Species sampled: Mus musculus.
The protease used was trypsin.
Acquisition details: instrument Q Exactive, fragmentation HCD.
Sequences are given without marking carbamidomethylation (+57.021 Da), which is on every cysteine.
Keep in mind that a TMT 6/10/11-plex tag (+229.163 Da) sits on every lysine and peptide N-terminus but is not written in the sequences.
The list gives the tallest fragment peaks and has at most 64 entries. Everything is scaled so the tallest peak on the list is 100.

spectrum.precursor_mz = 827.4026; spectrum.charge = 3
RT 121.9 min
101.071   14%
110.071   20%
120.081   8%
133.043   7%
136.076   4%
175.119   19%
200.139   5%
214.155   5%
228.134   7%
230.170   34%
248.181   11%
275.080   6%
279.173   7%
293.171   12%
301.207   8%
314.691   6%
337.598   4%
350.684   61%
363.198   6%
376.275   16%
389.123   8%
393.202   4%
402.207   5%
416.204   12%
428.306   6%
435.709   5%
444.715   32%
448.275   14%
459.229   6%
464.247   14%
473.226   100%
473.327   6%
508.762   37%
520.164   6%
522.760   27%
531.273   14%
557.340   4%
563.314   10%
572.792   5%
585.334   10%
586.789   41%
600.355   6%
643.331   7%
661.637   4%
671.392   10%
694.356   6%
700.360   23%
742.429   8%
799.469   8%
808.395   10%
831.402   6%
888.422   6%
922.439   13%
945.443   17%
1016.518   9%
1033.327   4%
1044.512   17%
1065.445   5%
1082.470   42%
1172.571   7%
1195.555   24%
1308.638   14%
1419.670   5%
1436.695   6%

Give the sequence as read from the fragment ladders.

A precursor at m/z 827.4026 with charge 3+ means a neutral mass of 2479.186 Da.

For the y series, read from the C-terminus and start from water plus a proton (19.018):
y1 175.119: +156.101 = R
y3 363.198: +188.079 = tentatively G + M, or S + T, order unknown
y4 464.247: +101.049 = T
y5 563.314: +99.067 = V
y6 694.356: +131.042 = M
y7 808.395: +114.039 = N
y8 922.439: +114.044 = N
y9 1082.470: +160.031 = C(+57.02)
y10 1195.555: +113.085 = L/I
y11 1308.638: +113.083 = L/I
y12 1436.695: +128.057 = Q
From the end of the y ladder to the whole peptide (MH+): 1043.50 = residues not identified by this step

b fragments, read from the N-terminus, starting with one proton (1.007):
b1 301.207: +300.200 = A with the terminal +229.16
b2 448.275: +147.068 = F
b3 585.334: +137.059 = H
b4 700.360: +115.026 = D
b5 831.402: +131.042 = M
b6 888.422: +57.020 = G
b7 945.443: +57.021 = G
b8 1044.512: +99.069 = V
b9 1172.571: +128.059 = Q

Putting the steps together: AFHDMGGVQLLCNNMVT[188.079 Da]R. This is not a full sequence. Each L may be isoleucine.

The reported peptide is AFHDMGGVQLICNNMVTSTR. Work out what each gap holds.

188.079 Da is ST, whose residues add up to 188.080.
Total: 2479.197 Da calculated, 2479.186 Da from the precursor.

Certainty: 99%
Ions assigned: b(7)++ = 473.226, b(4)++ = 350.684, y(9) = 1082.470, b(9)++ = 586.789, cleaved tag = 230.170, b(6)++ = 444.715, b(8)++ = 522.760, y(10) = 1195.555, b(4) = 700.360, imm H = 110.071, y(1) = 175.119, b(7) = 945.443, b(8) = 1044.512, y(4) = 464.247, b(2) = 448.275, imm Q = 101.071, y(11) = 1308.638, y(8) = 922.439, b(3)++ = 293.171, b(5)++ = 416.204, y(7) = 808.395, y(5) = 563.314, b(3) = 585.334, a(8) = 1016.518, internal CNN = 389.123, imm F = 120.081, b(1) = 301.207, internal VQ = 228.134, b(9) = 1172.571, b(10)++ = 643.331, imm C(cam) = 133.043, b(5) = 831.402, y(12) = 1436.695, y(6) = 694.356, internal CN = 275.080, y(3) = 363.198, b(6) = 888.422, internal CNNM = 520.164, internal VQ-CO = 200.139, y(9)-NH3 = 1065.445, b(6)-H2O++ = 435.709, y(12)-NH3 = 1419.670, a(3) = 557.340